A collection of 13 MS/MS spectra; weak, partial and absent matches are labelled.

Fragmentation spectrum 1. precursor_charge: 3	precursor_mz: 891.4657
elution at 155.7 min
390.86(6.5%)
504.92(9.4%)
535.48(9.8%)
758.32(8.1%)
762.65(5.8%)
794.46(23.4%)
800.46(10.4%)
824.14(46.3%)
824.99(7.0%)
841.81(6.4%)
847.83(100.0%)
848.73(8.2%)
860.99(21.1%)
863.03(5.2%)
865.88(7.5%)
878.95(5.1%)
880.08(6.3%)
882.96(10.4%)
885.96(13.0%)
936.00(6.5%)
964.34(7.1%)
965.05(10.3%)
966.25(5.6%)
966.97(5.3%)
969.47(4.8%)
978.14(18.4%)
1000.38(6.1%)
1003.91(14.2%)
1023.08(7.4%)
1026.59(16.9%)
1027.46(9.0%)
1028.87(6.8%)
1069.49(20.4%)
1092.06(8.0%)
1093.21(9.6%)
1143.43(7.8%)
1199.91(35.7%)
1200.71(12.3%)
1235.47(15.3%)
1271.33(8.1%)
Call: unassigned

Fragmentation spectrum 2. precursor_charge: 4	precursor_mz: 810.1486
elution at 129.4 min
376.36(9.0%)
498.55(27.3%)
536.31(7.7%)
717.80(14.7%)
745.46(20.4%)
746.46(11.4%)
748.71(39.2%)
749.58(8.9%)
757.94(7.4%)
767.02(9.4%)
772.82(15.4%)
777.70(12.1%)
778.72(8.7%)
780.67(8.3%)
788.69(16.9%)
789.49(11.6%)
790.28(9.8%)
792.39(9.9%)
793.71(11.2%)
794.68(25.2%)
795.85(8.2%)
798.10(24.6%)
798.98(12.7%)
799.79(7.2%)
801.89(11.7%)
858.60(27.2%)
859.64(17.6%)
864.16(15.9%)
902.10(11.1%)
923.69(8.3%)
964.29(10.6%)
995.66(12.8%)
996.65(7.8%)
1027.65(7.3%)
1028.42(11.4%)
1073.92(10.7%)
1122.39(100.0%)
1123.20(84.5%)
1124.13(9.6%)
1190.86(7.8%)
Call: [TMT6plex]-SSAAQAIHPGYGFLSENMEFAELC[Carbamidomethyl]K[TMT6plex] and a sodium ion in place of a proton (+21.982 Da), position not fixed by the fragments
Est. probability: 40%
Peak annotations:
* 376.36 = y1
* 498.55 = b8++
* 536.31 = y2
* 745.46 = b6
* 746.46 = b6 13C
* 858.60 = b7
* 859.64 = b7 13C
* 995.66 = b8
* 1073.92 = y16++
* 1122.39 = y17++
* 1190.86 = y18++

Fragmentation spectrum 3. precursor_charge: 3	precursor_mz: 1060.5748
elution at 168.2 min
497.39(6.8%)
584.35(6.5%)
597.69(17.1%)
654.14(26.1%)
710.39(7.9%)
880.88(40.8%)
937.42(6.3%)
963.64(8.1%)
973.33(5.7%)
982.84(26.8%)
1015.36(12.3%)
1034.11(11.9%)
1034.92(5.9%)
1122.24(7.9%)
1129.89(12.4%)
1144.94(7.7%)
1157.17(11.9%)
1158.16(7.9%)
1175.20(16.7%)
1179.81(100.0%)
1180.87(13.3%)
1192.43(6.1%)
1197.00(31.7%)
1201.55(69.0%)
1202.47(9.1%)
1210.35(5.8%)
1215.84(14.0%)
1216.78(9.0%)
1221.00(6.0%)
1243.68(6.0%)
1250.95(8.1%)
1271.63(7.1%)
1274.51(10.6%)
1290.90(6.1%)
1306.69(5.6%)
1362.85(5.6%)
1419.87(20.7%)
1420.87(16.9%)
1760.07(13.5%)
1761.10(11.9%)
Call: [TMT6plex]-HEPVGVC[Carbamidomethyl]GQIIPWNFPLLMQAWK[TMT6plex] selected as M+1
Est. probability: 40%
Alternatives: [TMT6plex]-HEPVGVC[Carbamidomethyl]GQIIPWN[Deamidated]FPLLMQAWK[TMT6plex] - 15%
Peak annotations, assuming the first:
* 597.69 = b9++
* 654.14 = b10++
* 710.39 = b11++
* 880.88 = y12++
* 937.42 = y13++
* 982.84 = b15++
* 1201.55 = b19-NH3++
* 1215.84 = y8 or y18++
* 1306.69 = b10
* 1362.85 = y9
* 1419.87 = b11
* 1420.87 = b11 13C
* 1760.07 = y12
* 1761.10 = y12 13C

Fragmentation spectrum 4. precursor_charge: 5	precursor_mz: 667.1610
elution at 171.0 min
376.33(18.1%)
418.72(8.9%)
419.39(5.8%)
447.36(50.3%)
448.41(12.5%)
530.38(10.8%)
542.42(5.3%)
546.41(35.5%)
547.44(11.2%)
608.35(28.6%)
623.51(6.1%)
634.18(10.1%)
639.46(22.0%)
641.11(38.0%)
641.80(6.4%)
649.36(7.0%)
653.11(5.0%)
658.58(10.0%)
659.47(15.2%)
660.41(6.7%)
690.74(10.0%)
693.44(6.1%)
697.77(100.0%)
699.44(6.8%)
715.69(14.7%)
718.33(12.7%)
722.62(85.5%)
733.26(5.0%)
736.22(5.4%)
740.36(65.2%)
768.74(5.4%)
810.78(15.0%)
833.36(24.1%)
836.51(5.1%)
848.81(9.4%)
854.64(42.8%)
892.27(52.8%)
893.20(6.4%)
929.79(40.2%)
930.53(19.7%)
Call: [TMT6plex]-LQVEHPVTEC[Carbamidomethyl]ITGLDLVQEMILVAK[TMT6plex] with a calcium ion in place of two protons (+37.947 Da); the site is not settled
Est. probability: 40%
Peak annotations:
* 376.33 = y1
* 418.72 = b5++
* 447.36 = y2
* 448.41 = y2 13C
* 542.42 = a3
* 546.41 = y3
* 547.44 = y3 13C
* 649.36 = y9++
* 659.47 = y4
* 660.41 = y4 13C
* 699.44 = b4
* 836.51 = b5
* 848.81 = y13++

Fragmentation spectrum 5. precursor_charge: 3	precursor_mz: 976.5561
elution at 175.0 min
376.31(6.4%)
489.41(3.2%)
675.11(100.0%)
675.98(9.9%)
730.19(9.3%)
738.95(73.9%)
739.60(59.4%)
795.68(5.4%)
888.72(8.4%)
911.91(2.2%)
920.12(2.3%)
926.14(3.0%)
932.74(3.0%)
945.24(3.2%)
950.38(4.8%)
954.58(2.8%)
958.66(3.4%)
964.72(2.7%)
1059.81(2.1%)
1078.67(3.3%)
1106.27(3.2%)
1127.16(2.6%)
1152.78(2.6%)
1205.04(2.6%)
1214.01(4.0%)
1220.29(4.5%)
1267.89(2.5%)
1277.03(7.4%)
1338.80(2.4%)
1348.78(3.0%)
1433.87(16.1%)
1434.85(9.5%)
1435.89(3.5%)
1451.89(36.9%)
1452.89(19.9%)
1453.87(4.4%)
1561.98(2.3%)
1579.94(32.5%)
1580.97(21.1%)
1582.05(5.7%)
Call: ISTSLPVLDLIDAIQPGSINYDLLK[TMT6plex]
Est. probability: 90%
Modified residues: a TMT 6/10/11-plex tag on K25; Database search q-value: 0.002; Species: Mus musculus
Peak annotations:
* 376.31 = y1
* 489.41 = y2
* 675.11 = y10++
* 730.19 = y11-H2O++
* 738.95 = y11++
* 795.68 = y12++
* 888.72 = y14++
* 945.24 = y15++
* 958.66 = b19-H2O++
* 1106.27 = b21++
* 1152.78 = b11
* 1214.01 = y20++
* 1220.29 = b23++
* 1277.03 = b24++
* 1338.80 = b13
* 1348.78 = y10
* 1433.87 = b14-H2O
* 1434.85 = b14-H2O 13C
* 1451.89 = b14
* 1452.89 = b14 13C
* 1561.98 = b15-H2O
* 1579.94 = b15
* 1580.97 = b15 13C

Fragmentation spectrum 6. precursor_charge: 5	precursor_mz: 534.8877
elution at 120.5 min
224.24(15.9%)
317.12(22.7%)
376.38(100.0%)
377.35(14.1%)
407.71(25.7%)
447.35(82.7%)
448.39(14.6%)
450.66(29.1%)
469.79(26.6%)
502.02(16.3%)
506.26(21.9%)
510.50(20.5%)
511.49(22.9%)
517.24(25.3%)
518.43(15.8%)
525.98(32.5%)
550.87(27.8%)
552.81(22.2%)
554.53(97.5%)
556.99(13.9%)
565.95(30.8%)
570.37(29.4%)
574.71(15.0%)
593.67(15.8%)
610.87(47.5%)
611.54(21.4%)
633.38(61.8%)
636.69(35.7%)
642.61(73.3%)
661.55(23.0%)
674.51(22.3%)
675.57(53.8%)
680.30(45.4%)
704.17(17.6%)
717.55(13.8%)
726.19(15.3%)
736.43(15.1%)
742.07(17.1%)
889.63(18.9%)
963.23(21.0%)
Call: [TMT6plex]-LGEHNIDVLEGNEQFIN[Deamidated]AAK[TMT6plex]
Est. probability: 90%
Modified residues: a TMT 6/10/11-plex tag on the N-terminus, deamidation on N17 and a TMT 6/10/11-plex tag on K20; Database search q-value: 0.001; Species: Sus scrofa
Peak annotations:
* 224.24 = y2++
* 376.38 = y1
* 377.35 = y1 13C
* 447.35 = y2
* 448.39 = y2 13C
* 511.49 = y7++ or b3-H2O
* 554.53 = b8++
* 610.87 = b9++
* 633.38 = y4
* 661.55 = y10++
* 675.57 = b10++
* 704.17 = b11++
* 726.19 = y11++
* 889.63 = b14++ or y14++
* 963.23 = b15++

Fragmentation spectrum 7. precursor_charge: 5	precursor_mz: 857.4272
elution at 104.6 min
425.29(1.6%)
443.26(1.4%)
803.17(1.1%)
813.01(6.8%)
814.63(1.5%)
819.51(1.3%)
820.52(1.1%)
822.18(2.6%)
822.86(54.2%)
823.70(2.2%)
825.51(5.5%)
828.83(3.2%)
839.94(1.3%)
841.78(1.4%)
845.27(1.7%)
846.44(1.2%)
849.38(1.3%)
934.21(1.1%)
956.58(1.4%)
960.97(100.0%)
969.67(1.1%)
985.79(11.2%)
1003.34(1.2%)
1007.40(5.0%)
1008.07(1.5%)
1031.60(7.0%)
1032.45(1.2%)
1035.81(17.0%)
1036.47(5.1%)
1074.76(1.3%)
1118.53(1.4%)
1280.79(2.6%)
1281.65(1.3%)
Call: [TMT6plex]-FSPTM[Oxidation]GRHRSNQLFNGHGGHIMPPTQSQ[Ammonia-loss]FGEMGGK[TMT6plex]
Est. probability: 20%
Alternatives: [TMT6plex]-SLQSNIYGDEAK[TMT6plex]QAEESLYDDSTYYENAYTK[TMT6plex] - 10%
Peak annotations, assuming the first:
* 822.18 = b20+++
* 822.86 = b12++
* 960.97 = y25+++
* 1007.40 = y17++
* 1035.81 = y18++

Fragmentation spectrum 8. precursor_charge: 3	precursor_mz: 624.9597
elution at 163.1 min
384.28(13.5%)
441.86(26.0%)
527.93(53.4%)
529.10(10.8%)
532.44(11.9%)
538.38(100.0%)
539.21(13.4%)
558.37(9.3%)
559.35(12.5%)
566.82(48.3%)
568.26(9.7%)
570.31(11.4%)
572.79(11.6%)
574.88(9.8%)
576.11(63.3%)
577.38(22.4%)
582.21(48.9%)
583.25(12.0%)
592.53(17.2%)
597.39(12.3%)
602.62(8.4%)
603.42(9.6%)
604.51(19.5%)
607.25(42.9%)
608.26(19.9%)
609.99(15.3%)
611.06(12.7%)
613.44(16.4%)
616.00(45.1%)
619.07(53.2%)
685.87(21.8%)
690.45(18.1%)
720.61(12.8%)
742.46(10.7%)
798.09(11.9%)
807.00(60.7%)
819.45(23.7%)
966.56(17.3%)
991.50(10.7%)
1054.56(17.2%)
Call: [TMT6plex]-DMTLEGDDLILEIE and a calcium ion in place of two protons (+37.947 Da), position not fixed by the fragments
Est. probability: 40%
Peak annotations:
* 559.35 = b3-H2O
* 577.38 = b3
* 619.07 = parent-H2O+++
* 690.45 = b4
* 798.09 = b12-H2O++
* 807.00 = b12++
* 819.45 = b5
* 991.50 = b7
* 1054.56 = y9

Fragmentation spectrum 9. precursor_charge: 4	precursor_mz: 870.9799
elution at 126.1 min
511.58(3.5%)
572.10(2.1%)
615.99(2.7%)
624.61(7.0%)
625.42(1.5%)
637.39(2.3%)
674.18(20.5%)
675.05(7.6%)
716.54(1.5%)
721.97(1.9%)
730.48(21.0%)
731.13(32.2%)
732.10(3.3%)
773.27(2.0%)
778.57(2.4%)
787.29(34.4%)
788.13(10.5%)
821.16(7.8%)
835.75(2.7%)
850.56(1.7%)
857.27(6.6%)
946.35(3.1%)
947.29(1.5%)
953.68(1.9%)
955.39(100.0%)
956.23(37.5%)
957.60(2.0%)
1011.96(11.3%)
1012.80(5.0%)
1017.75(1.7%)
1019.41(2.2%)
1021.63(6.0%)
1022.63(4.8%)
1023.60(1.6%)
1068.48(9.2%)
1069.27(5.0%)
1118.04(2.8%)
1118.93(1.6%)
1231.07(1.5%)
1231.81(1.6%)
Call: [TMT6plex]-HIADLAGNPEVILPVPAFNVIN[Deamidated]GGSHAGNK[TMT6plex]
Est. probability: 45%
Alternatives: [TMT6plex]-HIADLAGNPEVILPVPAFNVINGGSHAGN[Deamidated]K[TMT6plex] - 30%; [TMT6plex]-HIADLAGNPEVILPVPAFN[Deamidated]VINGGSHAGNK[TMT6plex] - 5%
Same sequence; the site is what is uncertain.
Peak annotations, assuming the first:
* 511.58 = b8++
* 624.61 = b10++
* 674.18 = b11++
* 730.48 = b12++
* 787.29 = b13++
* 835.75 = b14++
* 857.27 = y15++
* 955.39 = y17++ or b26+++
* 1011.96 = y18++
* 1021.63 = b8
* 1022.63 = b8 13C
* 1068.48 = y19++

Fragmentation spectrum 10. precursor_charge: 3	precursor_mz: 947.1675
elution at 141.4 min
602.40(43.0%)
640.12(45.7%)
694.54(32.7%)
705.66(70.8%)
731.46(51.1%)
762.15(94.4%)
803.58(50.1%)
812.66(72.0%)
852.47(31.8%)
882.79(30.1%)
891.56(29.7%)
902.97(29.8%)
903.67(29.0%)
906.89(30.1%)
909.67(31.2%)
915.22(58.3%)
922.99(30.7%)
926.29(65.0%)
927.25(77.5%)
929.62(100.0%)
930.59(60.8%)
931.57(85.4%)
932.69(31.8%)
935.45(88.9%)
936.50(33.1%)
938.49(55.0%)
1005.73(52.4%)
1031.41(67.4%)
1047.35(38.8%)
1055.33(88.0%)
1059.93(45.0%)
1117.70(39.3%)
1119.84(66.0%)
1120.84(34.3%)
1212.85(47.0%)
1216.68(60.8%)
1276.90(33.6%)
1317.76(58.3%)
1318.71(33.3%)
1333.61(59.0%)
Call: [TMT6plex]-LQVEH[Oxidation]PVTEMITGTDLVEWQLR
Est. probability: 55%
Alternatives: [TMT6plex]-LQVEHPVTEM[Oxidation]ITGTDLVEWQLR - 10%
Same sequence; the site is what is uncertain.
Peak annotations, assuming the first:
* 602.40 = y4
* 640.12 = b9++
* 705.66 = b10++
* 731.46 = y5
* 762.15 = b11++
* 812.66 = b12++
* 852.47 = b5
* 891.56 = b14++
* 1005.73 = b16++
* 1055.33 = b17++
* 1119.84 = b18++
* 1212.85 = b19++
* 1216.68 = y10
* 1276.90 = b20++
* 1317.76 = y11
* 1318.71 = y11 13C
* 1333.61 = b21++

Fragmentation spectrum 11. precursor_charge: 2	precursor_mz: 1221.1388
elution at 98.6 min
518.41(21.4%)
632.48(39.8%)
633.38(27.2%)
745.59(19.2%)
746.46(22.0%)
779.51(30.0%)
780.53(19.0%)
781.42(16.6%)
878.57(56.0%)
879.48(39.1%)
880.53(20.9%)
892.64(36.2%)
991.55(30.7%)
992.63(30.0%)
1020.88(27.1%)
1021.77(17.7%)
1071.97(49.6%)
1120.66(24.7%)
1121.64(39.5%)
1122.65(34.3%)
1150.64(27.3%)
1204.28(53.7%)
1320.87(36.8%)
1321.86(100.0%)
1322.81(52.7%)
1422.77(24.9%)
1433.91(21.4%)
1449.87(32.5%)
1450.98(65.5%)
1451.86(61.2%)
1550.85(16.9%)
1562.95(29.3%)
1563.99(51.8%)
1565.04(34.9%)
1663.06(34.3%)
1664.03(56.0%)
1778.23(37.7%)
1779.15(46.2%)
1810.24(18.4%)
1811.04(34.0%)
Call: LGEHNINVLEGNEQFVNSAK[TMT6plex]
Est. probability: 80%
Peak annotations:
* 1071.97 = y17++
* 1322.81 = y10
* 1433.91 = y11-H2O
* 1451.86 = y11
* 1664.03 = y13
* 1778.23 = y14
* 1779.15 = y14 13C

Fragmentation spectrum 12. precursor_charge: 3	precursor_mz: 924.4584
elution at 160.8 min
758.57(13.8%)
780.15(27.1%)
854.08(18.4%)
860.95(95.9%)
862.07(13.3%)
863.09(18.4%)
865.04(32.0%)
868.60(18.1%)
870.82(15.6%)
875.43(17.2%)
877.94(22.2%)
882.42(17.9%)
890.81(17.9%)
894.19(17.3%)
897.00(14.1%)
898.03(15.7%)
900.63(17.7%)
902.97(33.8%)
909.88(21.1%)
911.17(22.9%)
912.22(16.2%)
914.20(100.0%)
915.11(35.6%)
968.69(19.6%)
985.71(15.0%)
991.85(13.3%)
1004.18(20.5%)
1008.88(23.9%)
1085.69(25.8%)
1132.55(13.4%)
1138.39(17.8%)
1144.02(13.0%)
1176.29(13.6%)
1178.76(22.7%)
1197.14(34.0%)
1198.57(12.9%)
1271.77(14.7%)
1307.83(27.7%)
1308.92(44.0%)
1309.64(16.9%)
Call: [TMT6plex]-WGEAGAEYVVESTGVFTTMEK[TMT6plex], carrying a sodium ion in place of a proton (+21.982 Da) at an undetermined site
Est. probability: 40%
Peak annotations:
* 1085.69 = y18++
* 1178.76 = y20++
* 1198.57 = b20++

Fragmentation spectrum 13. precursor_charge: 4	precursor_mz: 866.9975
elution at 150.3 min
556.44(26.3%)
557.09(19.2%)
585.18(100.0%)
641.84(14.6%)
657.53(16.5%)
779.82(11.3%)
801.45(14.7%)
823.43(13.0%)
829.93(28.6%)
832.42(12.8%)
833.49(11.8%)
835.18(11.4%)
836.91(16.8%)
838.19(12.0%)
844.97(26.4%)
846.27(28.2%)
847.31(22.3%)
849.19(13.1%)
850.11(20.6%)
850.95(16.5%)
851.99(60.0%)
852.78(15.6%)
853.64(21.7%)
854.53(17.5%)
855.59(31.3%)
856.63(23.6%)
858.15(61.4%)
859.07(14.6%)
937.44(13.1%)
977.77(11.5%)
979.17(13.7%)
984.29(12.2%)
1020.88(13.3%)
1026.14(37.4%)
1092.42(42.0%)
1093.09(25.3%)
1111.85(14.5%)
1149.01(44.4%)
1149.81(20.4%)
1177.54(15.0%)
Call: [TMT6plex]-AQVEIITDGEEPAEMIQ[Deamidated]VLGPK[TMT6plex]PALK[TMT6plex]
Est. probability: 40%
Alternatives: [TMT6plex]-AQVEIITDGEEPAEMIQVLGPK[TMT6plex]PALK[TMT6plex] selected as M+1 - 25%
Deamidation and a 13C precursor both add about 1 Da.
Peak annotations, assuming the first:
* 556.44 = y6++
* 585.18 = y7++
* 657.53 = y4
* 855.59 = a6 or y20-H2O+++
* 977.77 = y14++
* 1026.14 = y15++
* 1092.42 = b18++
* 1111.85 = y6
* 1149.01 = b19++
* 1177.54 = b20++

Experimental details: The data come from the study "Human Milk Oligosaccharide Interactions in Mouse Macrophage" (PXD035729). The sample was taken from Mus musculus. Protein cleavage by trypsin. The method of fragmentation was CID. The fragment scans are low resolution (about ±0.5 m/z).